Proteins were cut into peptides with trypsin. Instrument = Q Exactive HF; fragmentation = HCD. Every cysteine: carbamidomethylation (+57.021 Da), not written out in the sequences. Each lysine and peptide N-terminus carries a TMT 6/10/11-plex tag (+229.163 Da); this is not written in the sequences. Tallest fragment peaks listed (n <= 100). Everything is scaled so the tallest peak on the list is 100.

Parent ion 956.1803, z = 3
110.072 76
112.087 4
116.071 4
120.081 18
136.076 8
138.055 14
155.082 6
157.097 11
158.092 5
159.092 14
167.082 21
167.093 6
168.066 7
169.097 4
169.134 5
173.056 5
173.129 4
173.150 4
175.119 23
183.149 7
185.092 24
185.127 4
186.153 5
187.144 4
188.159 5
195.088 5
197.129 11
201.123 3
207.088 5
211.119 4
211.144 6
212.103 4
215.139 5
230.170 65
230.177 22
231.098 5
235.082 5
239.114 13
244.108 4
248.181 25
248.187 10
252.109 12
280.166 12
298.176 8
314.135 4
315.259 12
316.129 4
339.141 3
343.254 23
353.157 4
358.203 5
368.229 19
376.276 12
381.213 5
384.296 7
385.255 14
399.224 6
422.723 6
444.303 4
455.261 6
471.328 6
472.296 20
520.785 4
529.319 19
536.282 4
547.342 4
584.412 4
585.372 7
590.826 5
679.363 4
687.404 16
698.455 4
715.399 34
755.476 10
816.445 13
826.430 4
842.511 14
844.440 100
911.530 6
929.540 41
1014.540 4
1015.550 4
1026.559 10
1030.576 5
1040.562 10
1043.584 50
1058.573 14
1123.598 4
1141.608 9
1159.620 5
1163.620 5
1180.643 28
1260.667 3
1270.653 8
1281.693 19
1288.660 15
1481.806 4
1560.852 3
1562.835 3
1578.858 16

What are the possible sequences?
IEGWELTTEPSLTHNSSGLLSPLR 99%

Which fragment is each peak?
mz,ion
110.07,imm. H
112.09,imm. R-NH3
157.10,internal PS-CO
158.09,y1-NH3
159.09,imm. W
167.08,internal PS-H2O
173.13,internal SL-CO
175.12,y1
183.15,internal PL-CO
185.09,internal PS
187.14,internal LT-CO
197.13,internal LT-H2O
201.12,internal SL
211.12,internal TH-CO
211.14,internal PL
215.14,internal LT
230.17,whole tag
231.10,internal TE
239.11,internal TH
244.11,internal GW
252.11,internal HN
280.17,internal PSL-H2O
298.18,internal PSL
314.14,internal EPS
315.26,a1
316.13,internal WE
339.14,internal HNS
343.25,b1
353.16,internal THN
368.23,y3-NH3
385.26,y3
399.22,internal PSLT
444.30,a2
455.26,y4-NH3
472.30,b2
529.32,b3
536.28,internal PSLTH
585.37,y5
590.83,y11^2+
687.40,a4
698.46,y6
715.40,b4
755.48,y7
816.45,a5
826.43,b5-H2O
842.51,y8
844.44,b5
911.53,y9-H2O
929.54,y9
1026.56,y10-NH3
1030.58,a7
1040.56,b7-H2O
1043.58,y10
1058.57,b7
1141.61,b8-H2O
1159.62,b8
1163.62,y11-NH3
1180.64,y11
1260.67,a9
1270.65,b9-H2O
1281.69,y12
1288.66,b9
1481.81,y14
1560.85,y15-H2O
1578.86,y15